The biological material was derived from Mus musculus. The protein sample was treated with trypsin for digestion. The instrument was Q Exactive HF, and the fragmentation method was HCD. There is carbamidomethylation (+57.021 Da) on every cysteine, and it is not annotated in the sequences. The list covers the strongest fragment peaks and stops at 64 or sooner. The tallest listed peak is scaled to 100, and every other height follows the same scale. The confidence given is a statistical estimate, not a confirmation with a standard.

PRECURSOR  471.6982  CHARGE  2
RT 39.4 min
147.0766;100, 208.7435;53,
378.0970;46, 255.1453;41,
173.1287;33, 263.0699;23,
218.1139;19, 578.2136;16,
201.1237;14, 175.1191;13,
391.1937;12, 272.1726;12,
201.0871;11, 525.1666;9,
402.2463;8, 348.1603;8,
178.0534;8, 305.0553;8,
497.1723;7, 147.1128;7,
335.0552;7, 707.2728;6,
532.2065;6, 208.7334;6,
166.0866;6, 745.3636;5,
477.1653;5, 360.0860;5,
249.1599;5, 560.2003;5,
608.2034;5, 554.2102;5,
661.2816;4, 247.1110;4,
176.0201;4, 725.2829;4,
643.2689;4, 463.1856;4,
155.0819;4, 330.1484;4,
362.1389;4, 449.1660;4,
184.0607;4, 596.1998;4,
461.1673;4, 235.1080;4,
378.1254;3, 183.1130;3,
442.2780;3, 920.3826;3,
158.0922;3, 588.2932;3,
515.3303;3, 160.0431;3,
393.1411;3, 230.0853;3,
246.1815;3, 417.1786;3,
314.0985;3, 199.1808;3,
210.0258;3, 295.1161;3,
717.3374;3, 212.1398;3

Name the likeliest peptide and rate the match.
TVM(ox)DDFAQ (confident)

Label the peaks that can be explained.
y1+ = 147.0766, internal-M(ox)DD = 378.0970, a2+ = 173.1287, y2+ = 218.1139, b5+ = 578.2136, b2+ = 201.1237, y2-NH3+ = 201.0871, internal-M(ox)DDF = 525.1666, b3+ = 348.1603, b6-H2O+ = 707.2728, internal-VM(ox)DD = 477.1653, b5-H2O+ = 560.2003, b6-CH4SO+ = 661.2816, b6+ = 725.2829, b4+ = 463.1856, b3-H2O+ = 330.1484, internal-VM(ox)D = 362.1389, internal-DDFA = 449.1660, b2-H2O+ = 183.1130

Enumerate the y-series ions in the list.
y1 and y2.

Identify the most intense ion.
The peak at m/z 147.0766 is y1+: the last residue (Q), charge 1+.

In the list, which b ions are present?
b2, b3, b4, b5 and b6.

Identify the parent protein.
Albumin (Alb, P07724), residues 570 to 577.